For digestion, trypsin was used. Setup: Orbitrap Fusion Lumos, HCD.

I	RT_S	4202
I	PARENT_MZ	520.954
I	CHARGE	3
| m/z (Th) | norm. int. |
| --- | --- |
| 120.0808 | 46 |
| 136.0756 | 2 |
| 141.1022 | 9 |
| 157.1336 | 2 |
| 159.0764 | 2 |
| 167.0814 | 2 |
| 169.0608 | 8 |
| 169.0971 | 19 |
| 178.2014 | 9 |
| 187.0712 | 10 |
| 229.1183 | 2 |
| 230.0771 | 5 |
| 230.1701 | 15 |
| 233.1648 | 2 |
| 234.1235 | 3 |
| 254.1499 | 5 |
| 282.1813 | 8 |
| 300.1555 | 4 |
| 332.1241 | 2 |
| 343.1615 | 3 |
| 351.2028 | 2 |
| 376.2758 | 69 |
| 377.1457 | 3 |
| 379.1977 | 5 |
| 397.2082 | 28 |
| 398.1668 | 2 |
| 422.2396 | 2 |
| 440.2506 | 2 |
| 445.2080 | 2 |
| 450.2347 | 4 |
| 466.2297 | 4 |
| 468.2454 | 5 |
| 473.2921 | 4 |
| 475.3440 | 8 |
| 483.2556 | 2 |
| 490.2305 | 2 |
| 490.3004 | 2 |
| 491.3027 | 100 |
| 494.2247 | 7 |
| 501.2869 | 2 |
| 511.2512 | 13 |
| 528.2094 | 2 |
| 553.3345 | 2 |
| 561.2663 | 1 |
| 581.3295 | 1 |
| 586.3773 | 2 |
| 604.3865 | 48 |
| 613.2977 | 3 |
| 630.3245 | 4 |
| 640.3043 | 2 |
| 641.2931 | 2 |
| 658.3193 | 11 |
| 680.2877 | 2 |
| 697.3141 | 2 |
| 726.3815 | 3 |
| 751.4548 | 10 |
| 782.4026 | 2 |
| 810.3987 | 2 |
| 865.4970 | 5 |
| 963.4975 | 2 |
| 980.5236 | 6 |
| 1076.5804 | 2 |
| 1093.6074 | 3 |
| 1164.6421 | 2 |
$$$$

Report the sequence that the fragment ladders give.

From precursor m/z 520.954 and charge 3+, the neutral mass comes to 1559.840 Da.

y series, read from the C-terminus, beginning at water plus a proton (19.018):
y1 376.2758: +357.2580 = K(+229.16)
y2 491.3027: +115.0269 = D
y3 604.3865: +113.0838 = L/I
y4 751.4548: +147.0683 = F
y5 865.4970: +114.0422 = N
y6 980.5236: +115.0266 = D
y7 1093.6074: +113.0838 = L/I
y8 1164.6421: +71.0347 = A
Mass difference, last y ion to MH+: 396.21 = an open gap

We read the b series from the N-terminus, starting from a proton (1.007):
b 187.0712: +186.0639 = possibly W, or A + D, or E + G (order not shown)
b 300.1555: +113.0843 = L/I
b 397.2082: +97.0527 = P
b 468.2454: +71.0372 = A
b 581.3295: +113.0841 = L/I
b 810.3987: +229.0692 = possibly D + N (order not shown)

What the steps support is [186.0639 Da]LPALDNFLDK(+229.16); they leave the rest open. L = Leu or Ile.

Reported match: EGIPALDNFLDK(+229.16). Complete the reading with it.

186.0639 = EG (calculated 186.064)
Calculated mass 1559.840 Da; observed 1559.840 Da.

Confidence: confident
Ion assignments: y1 376.2758, y2 491.3027, y3 604.3865, y4 751.4548, y5 865.4970, y6 980.5236, y7 1093.6074, y8 1164.6421, b2 187.0712, b3 300.1555, b4 397.2082, b5 468.2454, b6 581.3295, b8 810.3987, y2-H2O 473.2921, y3-H2O 586.3773, y6-NH3 963.4975, y7-NH3 1076.5804, b2-H2O 169.0608, b4-H2O 379.1977, b5-H2O 450.2347, a2 159.0764, a5 440.2506, a6 553.3345, a8 782.4026, int. PA-CO 141.1022, int. PA 169.0971, int. LD 229.1183, int. DN 230.0771, int. IPA 282.1813, int. LDN 343.1615, int. DNF 377.1457, int. LDNF 490.2305, int. PALDN 511.2512, int. PALDNF 658.3193, immonium F 120.0808, tag ion 230.1701